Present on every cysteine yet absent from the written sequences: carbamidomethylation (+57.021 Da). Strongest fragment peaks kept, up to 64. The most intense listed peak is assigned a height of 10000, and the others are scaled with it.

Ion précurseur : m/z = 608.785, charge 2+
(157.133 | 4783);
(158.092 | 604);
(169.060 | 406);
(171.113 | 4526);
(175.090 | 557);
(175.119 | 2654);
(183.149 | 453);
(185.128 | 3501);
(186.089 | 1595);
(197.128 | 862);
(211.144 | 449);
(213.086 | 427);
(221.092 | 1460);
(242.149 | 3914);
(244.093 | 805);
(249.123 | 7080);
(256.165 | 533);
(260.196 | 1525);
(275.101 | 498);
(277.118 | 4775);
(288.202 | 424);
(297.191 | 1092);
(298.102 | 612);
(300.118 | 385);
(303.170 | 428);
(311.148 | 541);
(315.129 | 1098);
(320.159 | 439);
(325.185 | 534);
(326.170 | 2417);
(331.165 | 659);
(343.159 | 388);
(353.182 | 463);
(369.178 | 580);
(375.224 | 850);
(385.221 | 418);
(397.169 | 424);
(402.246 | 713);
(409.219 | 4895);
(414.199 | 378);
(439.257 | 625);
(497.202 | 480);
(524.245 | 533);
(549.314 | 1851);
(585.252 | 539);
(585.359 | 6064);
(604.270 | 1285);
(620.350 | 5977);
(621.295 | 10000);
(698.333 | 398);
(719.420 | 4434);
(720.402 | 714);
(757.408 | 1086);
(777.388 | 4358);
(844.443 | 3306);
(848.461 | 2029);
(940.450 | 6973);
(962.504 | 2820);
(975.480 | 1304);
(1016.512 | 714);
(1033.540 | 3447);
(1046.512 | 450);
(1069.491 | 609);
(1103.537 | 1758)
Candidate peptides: {"FEYGVPDSFR": "firm, 99%"}
Modified residues: none; Chemical formula: C57H77N13O17; Calculated monoisotopic mass: 1215.5560 Da; Backbone bonds with an ion: 8 of 9; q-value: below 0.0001; Residues the ladder does not order: S8-F9
Fragment assignments: y(1)-NH3+ at 158.092 | y(1)+ at 175.119 | a(2)+ at 249.123 | b(2)+ at 277.118 | internal-PDS at 300.118 | internal-YGV at 320.159 | internal-GVPD at 369.178 | y(3)+ at 409.219 | b(4)+ at 497.202 | y(4)+ at 524.245 | y(5)-NH3+ at 604.270 | y(5)+ at 621.295 | y(7)+ at 777.388 | y(8)+ at 940.450 | y(9)+ at 1069.491
Probable co-eluting peptide: IGAMSGDPLDLK [z=2] - b(2)+ at 171.113 | b(3)+ at 242.149 | y(2)+ at 260.196 | y(3)+ at 375.224 | y(5)+ at 585.359 | y(7)+ at 757.408 | y(8)+ at 844.443 | y(9)+ at 975.480 | y(10)+ at 1046.512 | y(11)+ at 1103.537

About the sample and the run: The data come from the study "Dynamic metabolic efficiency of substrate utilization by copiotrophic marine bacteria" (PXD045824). Species listed for the study: Alteromonas macleodii and Ruegeria pomeroyi DSS-3. Digestion enzyme: trypsin. The data come from Orbitrap Fusion.